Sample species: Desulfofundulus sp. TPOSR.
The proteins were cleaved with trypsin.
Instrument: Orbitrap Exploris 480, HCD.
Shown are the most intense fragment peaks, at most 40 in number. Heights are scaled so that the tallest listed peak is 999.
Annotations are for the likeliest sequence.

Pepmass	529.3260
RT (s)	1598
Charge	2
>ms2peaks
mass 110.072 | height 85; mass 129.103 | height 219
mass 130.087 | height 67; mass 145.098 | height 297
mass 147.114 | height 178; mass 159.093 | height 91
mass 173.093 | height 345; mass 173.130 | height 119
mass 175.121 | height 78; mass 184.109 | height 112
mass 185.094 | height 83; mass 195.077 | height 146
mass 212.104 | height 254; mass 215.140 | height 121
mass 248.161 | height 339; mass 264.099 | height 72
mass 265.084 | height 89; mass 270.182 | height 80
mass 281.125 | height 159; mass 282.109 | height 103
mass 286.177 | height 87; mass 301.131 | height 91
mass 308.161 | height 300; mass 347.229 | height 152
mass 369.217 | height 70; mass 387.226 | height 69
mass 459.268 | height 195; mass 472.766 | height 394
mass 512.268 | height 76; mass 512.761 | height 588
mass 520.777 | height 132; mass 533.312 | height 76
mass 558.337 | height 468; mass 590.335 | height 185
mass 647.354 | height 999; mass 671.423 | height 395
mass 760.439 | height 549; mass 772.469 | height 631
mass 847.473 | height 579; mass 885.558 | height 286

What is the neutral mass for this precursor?
Evaluating 2 × (m/z − 1.00728) gives 1056.637 Da.

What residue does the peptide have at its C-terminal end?
Arginine, written R.

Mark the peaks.
772.469: y7, 558.337: y5, 671.423: y6, 173.093: b2, 145.098: a2, 885.558: y8, 459.268: y4, 286.177: b3, 175.121: y1, 369.217: b4-H2O, 387.226: b4

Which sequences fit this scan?
ATLTLVQVGR
Assignment confidence: confident, 99%

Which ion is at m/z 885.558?
The signal at m/z 885.558 corresponds to y8, namely the last 8 residues (LTLVQVGR), charge 1+.

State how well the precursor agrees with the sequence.
The calculated m/z equals 529.3218; accordingly, the error equals +7.8 ppm.

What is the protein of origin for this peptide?
Flagellar protein (fliO, A0A6N7IPA0, Desulfofundulus thermobenzoicus), residues 56 to 65.